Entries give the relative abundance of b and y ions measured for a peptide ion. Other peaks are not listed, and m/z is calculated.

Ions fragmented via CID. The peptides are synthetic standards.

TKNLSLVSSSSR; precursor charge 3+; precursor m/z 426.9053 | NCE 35
- 131.579=5 [y2^2+]
- 175.095=44 [y3^2+]
- 175.119=44 [y1]
- 218.611=20 [y4^2+]
- 229.142=14 [b4^2+]
- 230.150=52 [b2]
- 262.127=291 [y5^2+]
- 262.151=291 [y2]
- 272.658=39 [b5^2+]
- 311.661=254 [y6^2+]
- 329.200=151 [b6^2+]
- 344.193=16 [b3]
- 349.183=212 [y3]
- 368.203=62 [y7^2+]
- 378.734=745 [b7^2+]
- 411.719=62 [y8^2+]
- 422.250=13 [b8^2+]
- 436.215=409 [y4]
- 457.277=95 [b4]
- 465.766=83 [b9^2+]
- 468.261=8 [y9^2+]
- 509.282=76 [b10^2+]
- 523.247=999 [y5]
- 525.283=49 [y10^2+]
- 544.309=104 [b5]
- 552.798=27 [b11^2+]
- 589.330=63 [y11^2+]
- 622.315=131 [y6]
- 657.393=288 [b6]
- 735.400=21 [y7]
- 756.461=174 [b7]
- 822.432=3 [y8]
- 843.493=8 [b8]
- 930.525=1 [b9]

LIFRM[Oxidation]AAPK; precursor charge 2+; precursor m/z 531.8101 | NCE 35
- 227.175=52 [b2]
- 244.166=370 [y2]
- 315.203=42 [y3]
- 339.194=9 [b5^2+]
- 345.192=6 [y6^2+]
- 374.244=19 [b3]
- 374.712=19 [b6^2+]
- 386.240=13 [y4]
- 410.231=28 [b7^2+]
- 418.726=98 [y7^2+]
- 458.757=44 [b8^2+]
- 475.268=53 [y8^2+]
- 530.345=1 [b4]
- 677.380=10 [b5]
- 689.376=28 [y6]
- 748.417=58 [b6]
- 819.455=999 [b7]
- 836.445=102 [y7]
- 916.507=8 [b8]
- 949.529=4 [y8]

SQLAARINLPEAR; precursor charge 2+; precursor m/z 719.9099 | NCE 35
- 216.098=60 [b2]
- 246.156=425 [y2]
- 314.182=8 [b6^2+]
- 329.182=59 [b3]
- 350.193=3 [y6^2+]
- 370.724=2 [b7^2+]
- 375.199=10 [y3]
- 400.219=54 [b4]
- 471.256=16 [b5]
- 472.251=178 [y4]
- 484.288=10 [b9^2+]
- 520.304=15 [y9^2+]
- 555.823=35 [y10^2+]
- 585.336=66 [y5]
- 597.336=23 [b11^2+]
- 612.365=35 [y11^2+]
- 627.357=97 [b6]
- 632.854=11 [b12^2+]
- 676.394=75 [y12^2+]
- 699.378=149 [y6]
- 740.441=29 [b7]
- 812.462=203 [y7]
- 854.484=114 [b8]
- 967.568=312 [b9]
- 968.564=175 [y8]
- 1039.601=41 [y9]
- 1064.621=22 [b10]
- 1193.664=999 [b11]
- 1223.722=2 [y11]
- 1264.701=170 [b12]

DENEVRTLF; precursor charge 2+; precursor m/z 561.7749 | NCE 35
- 166.086=145 [y1]
- 245.077=82 [b2]
- 279.170=40 [y2]
- 359.120=42 [b3]
- 372.170=10 [b6^2+]
- 380.218=43 [y3]
- 422.693=94 [b7^2+]
- 439.740=64 [y7^2+]
- 479.235=999 [b8^2+]
- 488.162=227 [b4]
- 504.261=10 [y8^2+]
- 536.319=310 [y4]
- 587.231=126 [b5]
- 635.388=310 [y5]
- 743.332=147 [b6]
- 764.430=107 [y6]
- 844.380=185 [b7]
- 878.473=141 [y7]
- 957.464=750 [b8]
- 1007.516=1 [y8]

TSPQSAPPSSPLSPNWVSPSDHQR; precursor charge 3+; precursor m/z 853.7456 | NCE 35
- 278.135=3 [y4^2+]
- 286.140=1 [b3]
- 303.178=1 [y2]
- 370.178=3 [y6^2+]
- 413.694=4 [y7^2+]
- 414.198=5 [b4]
- 440.236=5 [y3]
- 463.228=2 [y8^2+]
- 501.230=8 [b5]
- 555.263=20 [y4]
- 556.268=2 [y9^2+]
- 572.267=96 [b6]
- 613.289=6 [y10^2+]
- 642.295=3 [y5]
- 661.815=11 [y11^2+]
- 669.320=4 [b7]
- 705.331=6 [y12^2+]
- 739.348=8 [y6]
- 766.373=3 [b8]
- 810.400=23 [y14^2+]
- 826.380=15 [y7]
- 897.432=6 [y16^2+]
- 925.449=3 [y8]
- 940.437=7 [b10]
- 945.958=17 [y17^2+]
- 994.485=999 [y18^2+]
- 1030.003=46 [y19^2+]
- 1037.490=4 [b11]
- 1073.519=64 [y20^2+]
- 1111.528=2 [y9]
- 1129.030=3 [b22^2+]
- 1137.549=8 [y21^2+]
- 1150.574=2 [b12]
- 1186.075=5 [y22^2+]
- 1193.059=3 [b23^2+]
- 1229.591=1 [y23^2+]
- 1237.606=3 [b13]
- 1322.624=1 [y11]
- 1334.659=2 [b14]
- 1619.792=1 [y14]
- 1733.849=1 [b17]
- 1793.857=1 [y16]

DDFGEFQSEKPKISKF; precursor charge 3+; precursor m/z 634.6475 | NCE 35
- 191.110=3 [y3^2+]
- 231.061=32 [b2]
- 294.181=21 [y2]
- 360.226=33 [y6^2+]
- 378.130=29 [b3]
- 381.213=17 [y3]
- 424.274=54 [y7^2+]
- 435.151=29 [b4]
- 494.297=35 [y4]
- 532.311=71 [y9^2+]
- 564.194=57 [b5]
- 592.249=35 [b10^2+]
- 596.340=182 [y10^2+]
- 622.392=151 [y5]
- 640.775=4 [b11^2+]
- 669.874=289 [y11^2+]
- 711.262=33 [b6]
- 719.445=52 [y6]
- 734.396=157 [y12^2+]
- 761.365=21 [b13^2+]
- 762.906=999 [y13^2+]
- 836.441=358 [y14^2+]
- 839.321=22 [b7]
- 847.540=22 [y7]
- 868.928=186 [b15^2+]
- 893.954=15 [y15^2+]
- 926.353=16 [b8]
- 976.583=9 [y8]
- 1055.395=9 [b9]
- 1063.615=10 [y9]
- 1183.490=3 [b10]
- 1191.673=1 [y10]
- 1408.638=1 [b12]
- 1521.722=1 [b13]

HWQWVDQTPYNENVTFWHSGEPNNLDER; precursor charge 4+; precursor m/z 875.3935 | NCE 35
- 304.162=28 [y2]
- 319.645=10 [b4^2+]
- 324.146=20 [b2]
- 369.180=13 [b5^2+]
- 419.188=10 [y3]
- 426.693=7 [b6^2+]
- 429.209=54 [y7^2+]
- 452.204=24 [b3]
- 485.220=8 [y12^3+]
- 522.241=9 [y9^2+]
- 532.273=87 [y4]
- 534.243=17 [y13^3+]
- 541.246=288 [b8^2+]
- 565.757=3 [y10^2+]
- 589.773=3 [b9^2+]
- 634.287=20 [y11^2+]
- 638.283=50 [b4]
- 638.962=32 [y16^3+]
- 646.315=9 [y5]
- 671.304=19 [b10^2+]
- 681.977=10 [y17^3+]
- 719.991=24 [y18^3+]
- 727.326=30 [y12^2+]
- 728.326=11 [b11^2+]
- 737.352=129 [b5]
- 760.358=21 [y6]
- 774.345=11 [y19^3+]
- 790.356=23 [b18^3+]
- 792.847=42 [b12^2+]
- 800.861=82 [y13^2+]
- 806.696=969 [y20^3+]
- 819.366=14 [b19^3+]
- 838.373=10 [b20^3+]
- 840.379=114 [y21^3+]
- 849.868=16 [b13^2+]
- 851.384=253 [y14^2+]
- 852.379=110 [b6]
- 857.411=176 [y7]
- 881.388=17 [b21^3+]
- 899.403=81 [b14^2+]
- 900.919=56 [y15^2+]
- 913.739=9 [b22^3+]
- 921.407=43 [y23^3+]
- 949.926=20 [b15^2+]
- 951.753=2 [b23^3+]
- 954.430=19 [y24^3+]
- 957.940=148 [y16^2+]
- 980.437=82 [b7]
- 986.454=6 [y8]
- 1022.461=92 [y17^2+]
- 1023.461=37 [b16^2+]
- 1027.462=10 [b25^3+]
- 1043.475=22 [y9]
- 1059.143=29 [y26^3+]
- 1079.483=121 [y18^2+]
- 1081.485=221 [b8]
- 1130.507=27 [y10]
- 1161.015=84 [y19^2+]
- 1178.538=9 [b9]
- 1209.541=999 [y20^2+]
- 1228.546=5 [b19^2+]
- 1257.057=4 [b20^2+]
- 1260.065=92 [y21^2+]
- 1267.566=9 [y11]
- 1321.578=40 [b21^2+]
- 1324.094=15 [y22^2+]
- 1341.601=7 [b10]
- 1381.608=36 [y23^2+]
- 1427.126=2 [b23^2+]
- 1431.142=2 [y24^2+]
- 1453.646=2 [y12]
- 1484.147=2 [b24^2+]
- 1540.689=1 [b25^2+]

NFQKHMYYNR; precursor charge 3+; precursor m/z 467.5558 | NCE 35
- 145.085=3 [y2^2+]
- 175.119=70 [y1]
- 226.616=22 [y3^2+]
- 262.119=119 [b2]
- 289.162=96 [y2]
- 308.148=27 [y4^2+]
- 328.169=129 [b5^2+]
- 373.668=356 [y5^2+]
- 390.177=83 [b3]
- 393.689=200 [b6^2+]
- 442.198=424 [y6^2+]
- 452.225=999 [y3]
- 475.221=25 [b7^2+]
- 506.245=237 [y7^2+]
- 518.272=24 [b4]
- 556.753=27 [b8^2+]
- 570.274=751 [y8^2+]
- 613.774=25 [b9^2+]
- 615.289=826 [y4]
- 643.809=504 [y9^2+]
- 655.331=69 [b5]
- 746.329=317 [y5]
- 786.372=22 [b6]
- 883.388=123 [y6]
- 949.435=3 [b7]
- 1011.483=6 [y7]

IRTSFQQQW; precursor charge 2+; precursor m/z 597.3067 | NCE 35
- 205.097=107 [y1]
- 270.192=72 [b2]
- 303.174=5 [b5^2+]
- 333.156=42 [y2]
- 367.203=16 [b6^2+]
- 371.240=20 [b3]
- 431.233=73 [b7^2+]
- 458.272=49 [b4]
- 461.214=43 [y3]
- 495.262=54 [b8^2+]
- 540.765=24 [y8^2+]
- 589.273=999 [y4]
- 605.341=37 [b5]
- 733.399=73 [b6]
- 736.341=25 [y5]
- 823.373=12 [y6]
- 861.458=71 [b7]
- 924.421=30 [y7]
- 989.516=42 [b8]
- 1080.522=2 [y8]

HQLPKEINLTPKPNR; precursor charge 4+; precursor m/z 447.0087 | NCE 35
- 133.566=5 [b2^2+]
- 145.085=1 [y2^2+]
- 172.108=2 [y4^3+]
- 175.119=74 [y1]
- 193.611=76 [y3^2+]
- 202.124=5 [b5^3+]
- 204.459=8 [y5^3+]
- 238.142=10 [y6^3+]
- 245.138=17 [b6^3+]
- 266.125=208 [b2]
- 289.162=36 [y2]
- 302.682=81 [b5^2+]
- 306.185=303 [y5^2+]
- 320.847=35 [b8^3+]
- 351.545=20 [y9^3+]
- 356.709=192 [y6^2+]
- 358.542=179 [b9^3+]
- 367.203=192 [b6^2+]
- 379.209=392 [b3]
- 386.215=999 [y3]
- 392.224=112 [b10^3+]
- 394.559=18 [y10^3+]
- 413.251=38 [y7^2+]
- 423.745=143 [b7^2+]
- 467.273=12 [b12^3+]
- 469.609=65 [y12^3+]
- 470.272=173 [y8^2+]
- 476.262=109 [b4]
- 480.767=144 [b8^2+]
- 499.624=20 [b13^3+]
- 507.303=181 [y13^3+]
- 514.310=82 [y4]
- 526.814=378 [y9^2+]
- 537.309=168 [b9^2+]
- 537.639=168 [b14^3+]
- 549.990=237 [y14^3+]
- 587.833=120 [b10^2+]
- 591.336=516 [y10^2+]
- 604.357=173 [b5]
- 611.362=674 [y5]
- 636.359=21 [b11^2+]
- 655.383=54 [y11^2+]
- 703.909=88 [y12^2+]
- 712.410=49 [y6]
- 733.399=26 [b6]
- 760.451=10 [y13^2+]
- 805.954=7 [b14^2+]
- 824.481=2 [y14^2+]
- 825.494=5 [y7]
- 846.483=12 [b7]
- 939.537=1 [y8]
- 960.526=7 [b8]
- 1073.610=6 [b9]
- 1174.658=7 [b10]

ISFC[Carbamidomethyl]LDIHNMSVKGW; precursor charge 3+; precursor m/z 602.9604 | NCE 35
- 201.123=51 [b2]
- 205.097=3 [y1]
- 245.145=4 [y4^2+]
- 262.119=13 [y2]
- 288.661=2 [y5^2+]
- 348.192=7 [b3]
- 354.181=3 [y6^2+]
- 390.214=25 [y3]
- 411.202=6 [y7^2+]
- 479.732=72 [y8^2+]
- 489.282=31 [y4]
- 493.742=14 [b8^2+]
- 508.222=22 [b4]
- 536.274=432 [y9^2+]
- 550.763=48 [b9^2+]
- 576.314=78 [y5]
- 593.787=113 [y10^2+]
- 616.284=23 [b10^2+]
- 621.307=12 [b5]
- 650.329=139 [y11^2+]
- 659.800=11 [b11^2+]
- 707.354=22 [y6]
- 709.334=5 [b12^2+]
- 730.345=327 [y12^2+]
- 736.333=80 [b6]
- 773.381=4 [b13^2+]
- 801.892=8 [b14^2+]
- 803.879=999 [y13^2+]
- 821.397=45 [y7]
- 847.395=601 [y14^2+]
- 849.417=11 [b7]
- 958.456=7 [y8]
- 986.476=4 [b8]
- 1071.540=12 [y9]
- 1100.519=5 [b9]
- 1186.567=3 [y10]
- 1231.560=1 [b10]
- 1299.651=2 [y11]
- 1318.592=1 [b11]
- 1417.660=2 [b12]
- 1459.682=1 [y12]
- 1606.750=1 [y13]